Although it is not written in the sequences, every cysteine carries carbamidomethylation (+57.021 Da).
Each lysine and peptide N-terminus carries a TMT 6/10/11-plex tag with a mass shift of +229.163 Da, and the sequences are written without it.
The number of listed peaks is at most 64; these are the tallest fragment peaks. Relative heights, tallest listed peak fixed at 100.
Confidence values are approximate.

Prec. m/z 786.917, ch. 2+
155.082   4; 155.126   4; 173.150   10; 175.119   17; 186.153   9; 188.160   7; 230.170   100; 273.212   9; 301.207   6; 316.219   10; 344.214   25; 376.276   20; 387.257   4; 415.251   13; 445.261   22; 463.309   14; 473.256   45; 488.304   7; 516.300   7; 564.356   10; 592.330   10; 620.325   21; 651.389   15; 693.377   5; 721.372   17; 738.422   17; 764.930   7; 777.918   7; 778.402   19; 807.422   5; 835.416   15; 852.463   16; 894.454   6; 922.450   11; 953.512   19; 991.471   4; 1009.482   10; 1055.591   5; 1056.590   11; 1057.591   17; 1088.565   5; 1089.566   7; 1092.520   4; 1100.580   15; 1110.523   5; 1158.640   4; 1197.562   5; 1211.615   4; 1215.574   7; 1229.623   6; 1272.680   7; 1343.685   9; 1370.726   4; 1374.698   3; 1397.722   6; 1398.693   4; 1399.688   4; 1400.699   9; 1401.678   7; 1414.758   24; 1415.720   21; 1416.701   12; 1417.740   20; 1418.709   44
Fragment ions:
y1+	376.276
y2+	463.309
y3+	564.356
y4+	651.389
y5+	738.422
y6+	852.463
y7+	953.512
y8+	1100.580
y9+	1229.623
b1+	344.214
b2+	473.256
b3+	620.325
b4+	721.372
b5+	835.416
b6+	922.450
b7+	1009.482
b8+	1110.523
b9+	1197.562
y9-H2O+	1211.615
b7-H2O+	991.471
b8-H2O+	1092.520
a1+	316.219
a2+	445.261
a3+	592.330
a4+	693.377
a5+	807.422
a6+	894.454
precursor-H2O++	777.918
precursor-NH3++	778.402
cleaved tag	230.170
Peptide call: NEFTNSSTSK [confident, 99%]
Elemental formula: C61[13C]8H111N15[15N]2O24 | Share of listed intensity explained: 59% | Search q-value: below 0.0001 | Protein match: Probable protein phosphatase CG10417 (CG10417, Q7K4Q5) | Protein positions: 301-310 | Measured neutral mass: 1571.819 Da

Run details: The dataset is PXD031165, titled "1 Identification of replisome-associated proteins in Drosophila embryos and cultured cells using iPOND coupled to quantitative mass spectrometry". Sampled organism(s): Drosophila melanogaster. Experimental condition: extract: iPOND streptavidin pull-down of EdU-labelled nascent chromatin; multiplexed conditions: EdU pulse and thymidine chase replicates. Digestion protease: trypsin. The method of fragmentation was HCD.